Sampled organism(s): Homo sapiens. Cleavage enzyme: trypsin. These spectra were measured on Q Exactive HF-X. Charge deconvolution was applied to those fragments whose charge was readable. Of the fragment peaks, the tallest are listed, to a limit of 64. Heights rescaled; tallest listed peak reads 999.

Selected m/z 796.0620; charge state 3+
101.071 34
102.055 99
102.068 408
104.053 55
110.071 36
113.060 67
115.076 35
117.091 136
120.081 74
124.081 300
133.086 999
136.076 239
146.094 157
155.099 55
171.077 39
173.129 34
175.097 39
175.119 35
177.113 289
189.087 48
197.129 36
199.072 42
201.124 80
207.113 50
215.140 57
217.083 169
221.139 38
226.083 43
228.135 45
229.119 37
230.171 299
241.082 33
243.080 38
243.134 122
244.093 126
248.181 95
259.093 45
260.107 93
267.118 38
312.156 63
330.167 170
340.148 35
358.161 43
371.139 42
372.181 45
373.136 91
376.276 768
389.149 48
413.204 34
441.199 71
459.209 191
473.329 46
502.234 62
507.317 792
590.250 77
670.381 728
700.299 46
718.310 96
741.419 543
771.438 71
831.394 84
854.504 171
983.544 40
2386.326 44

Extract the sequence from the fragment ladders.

The uncharged mass of the precursor at m/z 796.0620 (3+) is 2385.164 Da.

The y ladder begins at 19.018 (water plus a proton) and is read from the C-terminus:
y1 376.276: +357.258 = K(+229.16)
y2 507.317: +131.041 = M
y3 670.381: +163.064 = Y
y4 741.419: +71.038 = A
y5 854.504: +113.085 = L/I
y6 983.544: +129.040 = E
Going from the last y ion to the whole peptide (MH+): 1402.63 = a gap that this step does not resolve

b ions in order from the N-terminus, measured from a proton (1.007):
b2 217.083: +216.076 = a mass that would fit D + T, or E + S
b3 330.167: +113.084 = L/I
b4 459.209: +129.042 = E
b5 590.250: +131.041 = M
b6 718.310: +128.060 = Q
b7 831.394: +113.084 = L/I

The complement of y 983.544 lies 572.24 from b 831.394: a gap that this step does not resolve

Partial sequence: (216.076 Da)LEMQL(572.24 Da)ELAYMK[TMT6plex]. L stands for leucine or isoleucine, which have the same mass.

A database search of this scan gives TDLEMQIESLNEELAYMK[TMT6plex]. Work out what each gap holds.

216.076 = TD (calculated 216.075)
572.24 = ESLNE (calculated 572.244)
Whole peptide: calculated 2385.165 Da, measured 2385.164.

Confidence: near certain, 99%
Matched peaks: 376.28 = y1, 507.32 = y2, 670.38 = y3, 741.42 = y4, 854.50 = y5, 983.54 = y6, 217.08 = b2, 330.17 = b3, 459.21 = b4, 590.25 = b5, 718.31 = b6, 831.39 = b7, 199.07 = b2-H2O, 312.16 = b3-H2O, 441.20 = b4-H2O, 700.30 = b6-H2O, 189.09 = a2, 173.13 = internal SL-CO, 201.12 = internal SL, 215.14 = internal LE-CO, 226.08 = internal NE-H2O, 228.14 = internal LN, 229.12 = internal DL, 241.08 = internal EE-H2O, 243.13 = internal LE, 244.09 = internal NE, 259.09 = internal EE, 260.11 = internal MQ, 358.16 = internal DLE, 371.14 = internal EMQ-H2O, 373.14 = internal NEE, 389.15 = internal EMQ, 502.23 = internal LEMQ, 101.07 = imm. Q, 102.06 = imm. E, 104.05 = imm. M, 136.08 = imm. Y, 230.17 = cleaved tag